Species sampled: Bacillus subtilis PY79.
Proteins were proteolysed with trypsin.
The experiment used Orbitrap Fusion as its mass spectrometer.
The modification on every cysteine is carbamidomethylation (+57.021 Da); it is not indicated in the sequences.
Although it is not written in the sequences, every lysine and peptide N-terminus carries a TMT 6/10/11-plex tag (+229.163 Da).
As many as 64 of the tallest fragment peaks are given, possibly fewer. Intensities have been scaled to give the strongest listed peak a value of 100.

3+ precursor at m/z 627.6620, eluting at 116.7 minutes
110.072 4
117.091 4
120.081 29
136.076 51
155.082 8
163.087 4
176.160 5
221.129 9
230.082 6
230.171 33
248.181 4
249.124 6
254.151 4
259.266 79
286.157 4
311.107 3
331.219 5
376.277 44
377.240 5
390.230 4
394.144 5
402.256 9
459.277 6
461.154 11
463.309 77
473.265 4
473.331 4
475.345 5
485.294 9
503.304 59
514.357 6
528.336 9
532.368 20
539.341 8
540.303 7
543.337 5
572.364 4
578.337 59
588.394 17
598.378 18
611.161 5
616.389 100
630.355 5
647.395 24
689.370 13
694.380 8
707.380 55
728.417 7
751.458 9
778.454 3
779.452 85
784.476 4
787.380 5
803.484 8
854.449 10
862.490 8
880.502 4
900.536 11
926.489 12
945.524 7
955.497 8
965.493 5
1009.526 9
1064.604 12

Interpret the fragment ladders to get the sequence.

Taking the precursor at m/z 627.6620 with its charge of 3+, we get a neutral mass of 1879.964 Da.

Starting from water plus a proton (19.018), the y series reads from the C-terminus:
y1 376.277: +357.259 = K(+229.16)
y2 463.309: +87.032 = S
y3 578.337: +115.028 = a mass that would fit D
y4 707.380: +129.043 = E
y5 854.449: +147.069 = F
y6 955.497: +101.048 = T
Remaining mass between the last y ion and MH+: 925.47 = a gap (residues unknown)

The b series is read from the N-terminus and starts from a proton (1.007):
b1 331.219: +330.212 = T with the terminal +229.16
b2 402.256: +71.037 = A
b3 503.304: +101.048 = T
b4 616.389: +113.085 = L/I
b5 779.452: +163.063 = Y
b6 926.489: +147.037 = M(+15.99)

Reading, N- to C-terminus: TATLYM(+15.99)TFE<115.028>SK (unresolved stretches are given as masses). Mass does not tell L from I, so L stands for either.

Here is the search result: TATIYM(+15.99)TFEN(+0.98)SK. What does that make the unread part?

115.028: N(+0.98), 115.027 by calculation
The peptide's calculated mass is 1879.964 Da.

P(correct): 99%
Peak assignments:
mz,ion
120.08,imm F
136.08,imm Y
221.13,internal-TF-CO
230.17,tag ion
249.12,internal-TF
311.11,internal-YM(+15.99)
331.22,b1
376.28,y1
402.26,b2
463.31,y2
485.29,b3-H2O
503.30,b3
578.34,y3
588.39,a4
598.38,b4-H2O
616.39,b4
689.37,y4-H2O
707.38,y4
751.46,a5
779.45,b5
854.45,y5
862.49,b6-CH4SO
926.49,b6
955.50,y6
1009.53,b7-H2O